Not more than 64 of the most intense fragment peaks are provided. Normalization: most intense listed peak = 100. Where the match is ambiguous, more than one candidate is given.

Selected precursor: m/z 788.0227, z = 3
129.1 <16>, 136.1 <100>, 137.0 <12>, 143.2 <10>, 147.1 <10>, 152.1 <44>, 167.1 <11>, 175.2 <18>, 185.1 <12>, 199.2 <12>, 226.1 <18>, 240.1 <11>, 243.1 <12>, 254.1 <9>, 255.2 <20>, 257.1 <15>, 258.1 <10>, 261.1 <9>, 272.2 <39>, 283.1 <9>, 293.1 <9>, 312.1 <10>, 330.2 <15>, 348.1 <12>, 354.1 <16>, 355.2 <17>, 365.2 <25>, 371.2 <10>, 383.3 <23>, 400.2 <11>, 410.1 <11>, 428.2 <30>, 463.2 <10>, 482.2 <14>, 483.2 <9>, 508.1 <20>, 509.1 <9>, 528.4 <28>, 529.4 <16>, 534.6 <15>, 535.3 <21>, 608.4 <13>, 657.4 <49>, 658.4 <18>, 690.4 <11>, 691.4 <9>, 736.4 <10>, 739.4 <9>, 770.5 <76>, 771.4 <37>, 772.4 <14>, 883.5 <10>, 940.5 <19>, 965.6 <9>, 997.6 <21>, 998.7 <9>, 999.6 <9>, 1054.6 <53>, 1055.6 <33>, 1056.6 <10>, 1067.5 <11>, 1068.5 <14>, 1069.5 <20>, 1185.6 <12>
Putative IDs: {"DS[Phospho]PTPQQQTNMGGGILEQQPR": "90%", "DSPT[Phospho]PQQQTNMGGGILEQQPR": "10%"}
Theoretical neutral mass: 2361.0420 Da | Mass error: +1.8 ppm | Backbone bonds with an ion: 12 of 20 | Residues the ladder does not order: D1-S2, P3-N10
Peak identities under the best match: y6 at 770.5, y10 at 1054.6, y5 at 657.4, y2 at 272.2, y6 13C at 771.4, y10 13C at 1055.6, y4 at 528.4, b4-H3PO4 or y3-NH3 at 383.3, y9 at 997.6, y2-NH3 at 255.2, y8 at 940.5, y1 at 175.2, y5 13C at 658.4, b6-H3PO4 at 608.4, b2-H3PO4 at 185.1, y11 at 1185.6, y3 at 400.2, b7-H3PO4 at 736.4, y7 at 883.5, b4-H2O at 463.2, b2 at 283.1, b9-H3PO4 at 965.6, y9 13C at 998.7

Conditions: Sample source (organism): Mus musculus. The measurements were made on Orbitrap Fusion Lumos. Fragment masses are of low resolution, good to about 0.5 m/z.